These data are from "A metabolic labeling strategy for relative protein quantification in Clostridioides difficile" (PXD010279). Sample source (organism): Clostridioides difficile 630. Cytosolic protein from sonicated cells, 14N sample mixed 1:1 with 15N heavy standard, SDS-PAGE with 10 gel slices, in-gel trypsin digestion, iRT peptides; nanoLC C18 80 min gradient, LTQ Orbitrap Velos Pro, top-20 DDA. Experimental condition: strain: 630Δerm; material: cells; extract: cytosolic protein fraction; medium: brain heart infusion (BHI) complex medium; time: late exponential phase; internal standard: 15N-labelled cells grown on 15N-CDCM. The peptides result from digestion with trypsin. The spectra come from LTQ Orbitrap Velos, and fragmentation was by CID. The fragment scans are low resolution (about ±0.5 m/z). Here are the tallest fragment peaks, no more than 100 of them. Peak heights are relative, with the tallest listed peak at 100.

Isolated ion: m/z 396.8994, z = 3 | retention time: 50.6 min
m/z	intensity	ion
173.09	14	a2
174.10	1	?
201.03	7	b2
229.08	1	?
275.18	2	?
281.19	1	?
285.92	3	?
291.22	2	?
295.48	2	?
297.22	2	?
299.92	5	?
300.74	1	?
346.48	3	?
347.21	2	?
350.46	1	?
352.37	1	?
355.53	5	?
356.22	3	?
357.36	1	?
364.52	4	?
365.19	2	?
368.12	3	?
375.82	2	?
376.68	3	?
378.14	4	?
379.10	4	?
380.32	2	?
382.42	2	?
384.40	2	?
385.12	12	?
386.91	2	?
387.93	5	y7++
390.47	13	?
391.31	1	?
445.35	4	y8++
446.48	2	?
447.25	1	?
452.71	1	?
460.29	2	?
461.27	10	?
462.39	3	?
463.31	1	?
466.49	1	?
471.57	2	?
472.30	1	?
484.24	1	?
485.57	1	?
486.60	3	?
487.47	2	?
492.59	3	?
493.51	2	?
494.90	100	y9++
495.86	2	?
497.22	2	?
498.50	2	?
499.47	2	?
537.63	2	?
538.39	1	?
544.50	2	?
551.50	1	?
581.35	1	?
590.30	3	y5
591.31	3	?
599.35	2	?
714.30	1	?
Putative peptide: SIVDAISLDKK (confidence 99%)
Elemental formula: C52H93N13O18
Precursor mass error: +0.2 ppm
Explained intensity: 47%
Backbone bonds with an ion: 4 of 10
Protein: 3-dehydroquinate synthase (aroB, Q187E4)
Measured neutral mass: 1187.676 Da